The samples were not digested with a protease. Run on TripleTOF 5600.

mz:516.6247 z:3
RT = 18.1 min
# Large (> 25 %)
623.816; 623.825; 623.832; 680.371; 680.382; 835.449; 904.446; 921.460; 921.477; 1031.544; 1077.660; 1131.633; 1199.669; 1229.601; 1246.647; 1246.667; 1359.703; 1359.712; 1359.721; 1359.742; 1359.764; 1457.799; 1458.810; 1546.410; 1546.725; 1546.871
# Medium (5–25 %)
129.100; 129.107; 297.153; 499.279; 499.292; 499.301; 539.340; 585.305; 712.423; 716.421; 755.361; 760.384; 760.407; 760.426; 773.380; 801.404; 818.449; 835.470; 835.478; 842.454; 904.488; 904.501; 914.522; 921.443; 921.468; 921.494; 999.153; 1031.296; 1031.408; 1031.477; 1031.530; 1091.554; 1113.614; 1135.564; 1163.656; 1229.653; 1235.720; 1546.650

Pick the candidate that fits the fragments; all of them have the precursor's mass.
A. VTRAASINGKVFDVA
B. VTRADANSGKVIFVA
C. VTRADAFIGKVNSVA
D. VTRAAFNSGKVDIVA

Option D.

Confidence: fairly confident
Fragment matches: 1359.742 is b13; 1458.810 is b14; 1031.544 is y10-H2O; 1246.647 is b12; 1131.633 is b11; 680.371 is b13++; 623.832 is b12++; 499.301 is b5; 1113.614 is b11-H2O; 760.407 is b7